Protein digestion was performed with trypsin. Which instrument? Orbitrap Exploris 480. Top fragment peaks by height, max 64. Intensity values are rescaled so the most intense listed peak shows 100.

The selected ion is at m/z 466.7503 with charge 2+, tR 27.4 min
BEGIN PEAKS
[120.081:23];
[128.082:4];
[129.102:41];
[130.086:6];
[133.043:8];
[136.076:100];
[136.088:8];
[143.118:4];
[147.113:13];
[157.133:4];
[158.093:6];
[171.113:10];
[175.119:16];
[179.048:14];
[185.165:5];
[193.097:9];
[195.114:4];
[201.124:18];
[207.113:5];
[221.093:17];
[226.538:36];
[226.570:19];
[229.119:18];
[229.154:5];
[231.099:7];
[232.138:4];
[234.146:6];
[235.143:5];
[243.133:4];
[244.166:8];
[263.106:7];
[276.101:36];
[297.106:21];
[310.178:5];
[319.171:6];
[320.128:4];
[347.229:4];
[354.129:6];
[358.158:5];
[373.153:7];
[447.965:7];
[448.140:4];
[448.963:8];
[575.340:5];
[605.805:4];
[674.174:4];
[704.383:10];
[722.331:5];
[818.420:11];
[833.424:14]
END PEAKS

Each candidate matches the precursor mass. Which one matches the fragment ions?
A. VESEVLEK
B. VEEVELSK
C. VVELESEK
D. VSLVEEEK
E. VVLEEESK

Answer: B
Count the b and y ions that match: 4 for A, 8 for B, 2 for C, 2 for D and 3 for E.

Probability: 0.99
Peak annotations: 129.102 y1-18 | 130.086 y1-17 | 147.113 y1 | 201.124 a2 | 229.119 b2 | 234.146 y2 | 347.229 y3 | 358.158 b3 | 575.340 y5 | 704.383 y6 | 833.424 y7